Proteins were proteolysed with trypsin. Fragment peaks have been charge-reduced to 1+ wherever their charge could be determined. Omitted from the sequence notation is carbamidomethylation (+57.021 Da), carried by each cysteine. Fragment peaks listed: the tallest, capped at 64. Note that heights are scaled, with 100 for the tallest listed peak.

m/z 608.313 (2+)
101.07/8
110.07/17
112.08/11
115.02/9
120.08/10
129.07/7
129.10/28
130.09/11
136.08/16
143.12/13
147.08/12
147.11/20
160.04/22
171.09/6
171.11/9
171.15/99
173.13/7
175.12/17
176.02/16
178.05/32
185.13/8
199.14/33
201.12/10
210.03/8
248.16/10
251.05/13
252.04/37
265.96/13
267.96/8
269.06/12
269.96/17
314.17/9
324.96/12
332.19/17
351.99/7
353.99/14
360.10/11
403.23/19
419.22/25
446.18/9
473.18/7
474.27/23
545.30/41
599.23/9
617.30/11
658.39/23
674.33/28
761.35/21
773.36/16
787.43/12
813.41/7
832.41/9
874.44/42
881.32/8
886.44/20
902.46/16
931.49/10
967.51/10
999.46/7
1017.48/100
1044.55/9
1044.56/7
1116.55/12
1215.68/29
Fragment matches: 147.11 y1 +K, 332.19 y3 +GQ, 403.23 y4 +A, 474.27 y5 +A, 545.30 y6 +A, 658.39 y7 +I, 787.43 y8 +E, 902.46 y9 +D, 1017.48 y10 +D, 1116.55 y11 +V, 199.14 b2 +VV, 314.17 b3 +D, 129.10 y1-H2O, 130.09 y1-NH3, 171.15 a2, 360.10 internal DDE, 101.07 imm Q
Sequence: VVDDEIAAAGQK
Estimated probability: 0.99
Close rivals: nothing close
Molecular formula: C51H86N14O20 | Monoisotopic mass: 1214.6143 Da | Explained intensity: 42% | Cleavages seen: 10 of 11 | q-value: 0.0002